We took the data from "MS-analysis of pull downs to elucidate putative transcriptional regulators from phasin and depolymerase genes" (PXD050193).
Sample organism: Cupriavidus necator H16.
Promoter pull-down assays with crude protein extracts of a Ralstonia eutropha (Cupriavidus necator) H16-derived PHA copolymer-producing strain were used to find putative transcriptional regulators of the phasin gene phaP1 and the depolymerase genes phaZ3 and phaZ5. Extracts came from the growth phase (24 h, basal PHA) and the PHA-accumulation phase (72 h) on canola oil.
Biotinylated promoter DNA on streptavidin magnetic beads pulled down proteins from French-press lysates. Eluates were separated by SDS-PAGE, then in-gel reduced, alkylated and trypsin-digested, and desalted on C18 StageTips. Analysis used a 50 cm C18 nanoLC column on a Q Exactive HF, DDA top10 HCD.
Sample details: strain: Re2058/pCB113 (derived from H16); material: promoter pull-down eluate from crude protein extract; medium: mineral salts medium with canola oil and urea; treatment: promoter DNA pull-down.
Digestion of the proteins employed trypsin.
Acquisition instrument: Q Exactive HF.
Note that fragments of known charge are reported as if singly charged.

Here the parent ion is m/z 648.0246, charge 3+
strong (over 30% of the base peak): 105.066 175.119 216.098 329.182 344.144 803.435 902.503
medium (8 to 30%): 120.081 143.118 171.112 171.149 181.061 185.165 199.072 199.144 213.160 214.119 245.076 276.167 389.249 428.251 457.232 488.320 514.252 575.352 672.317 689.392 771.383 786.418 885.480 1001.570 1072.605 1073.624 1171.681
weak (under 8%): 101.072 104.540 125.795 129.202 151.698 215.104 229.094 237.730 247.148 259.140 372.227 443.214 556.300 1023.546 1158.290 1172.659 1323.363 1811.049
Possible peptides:
1. SQLVDEVVAVVNNSVITR [99%]
Theoretical neutral mass: 1941.0531 Da
Precursor mass error: -0.6 ppm
Bond coverage: 15 of 17
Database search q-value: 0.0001
Source protein: Chaperone SurA (surA, Q0KEA9)
Position in protein: 76-93
Order taken from the database: S1-Q2, D5-E6
Labelled peaks: 101.072 is imm Q | 143.118 is int. VA-CO | 171.112 is int. VA | 171.149 is int. VV-CO | 175.119 is y1 | 185.165 is int. LV-CO | 199.072 is b2-NH3 | 199.144 is int. VV | 213.160 is int. LV | 214.119 is int. VN | 215.104 is int. VD | 216.098 is b2 | 229.094 is int. NN | 245.076 is int. DE | 259.140 is y2-NH3 | 276.167 is y2 | 329.182 is b3 | 344.144 is int. VDE | 372.227 is y3-NH3 | 389.249 is y3 | 428.251 is b4 | 443.214 is int. VDEV | 457.232 is int. LVDE | 488.320 is y4 | 575.352 is y5 | 672.317 is b6 | 689.392 is y6 | 771.383 is b7 | 786.418 is y7-NH3 | 803.435 is y7 | 885.480 is y8-NH3 | 902.503 is y8 | 1001.570 is y9 | 1023.546 is b10-NH3 | 1072.605 is y10 | 1171.681 is y11